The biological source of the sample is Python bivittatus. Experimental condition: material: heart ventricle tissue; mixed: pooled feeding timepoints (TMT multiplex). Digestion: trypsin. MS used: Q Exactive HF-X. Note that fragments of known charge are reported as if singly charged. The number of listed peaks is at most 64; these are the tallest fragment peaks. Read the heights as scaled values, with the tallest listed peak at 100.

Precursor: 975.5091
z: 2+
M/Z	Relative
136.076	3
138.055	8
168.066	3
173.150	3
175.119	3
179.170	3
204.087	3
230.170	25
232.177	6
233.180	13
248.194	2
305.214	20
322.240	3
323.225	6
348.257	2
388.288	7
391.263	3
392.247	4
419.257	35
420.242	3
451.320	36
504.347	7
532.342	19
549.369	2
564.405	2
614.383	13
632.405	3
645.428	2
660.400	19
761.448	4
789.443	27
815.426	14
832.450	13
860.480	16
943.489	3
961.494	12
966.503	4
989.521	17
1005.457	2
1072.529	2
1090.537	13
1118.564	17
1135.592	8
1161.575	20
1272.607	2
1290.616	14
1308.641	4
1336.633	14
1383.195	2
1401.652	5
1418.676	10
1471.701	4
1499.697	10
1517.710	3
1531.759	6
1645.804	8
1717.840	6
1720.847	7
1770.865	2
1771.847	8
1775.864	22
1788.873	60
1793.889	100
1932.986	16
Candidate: (tmtpro)-SIFNC(cam)SDEELK(tmtpro)
Conf.: highly likely, 90%
Modified residues: a TMTpro tag on the N-terminus, carbamidomethylation on C5 and a TMTpro tag on K11
Chemical formula: C72[13C]14H138N16[15N]4O28S
Theoretical neutral mass: 1949.0061 Da
Intensity explained: 11%
Bond coverage: 3 of 10
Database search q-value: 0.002
Protein: Transcription termination factor 2, mitochondrial (MTERF2, A0A9F2R0G8)
Residues: 280-290
Protein's organism: Python bivittatus
What each peak is: 451.320 [y1], 305.214 [tag ion], 1499.697 [b10], 966.503 [p-H2O^2+], 1471.701 [a10], 392.247 [b1], 564.405 [y2]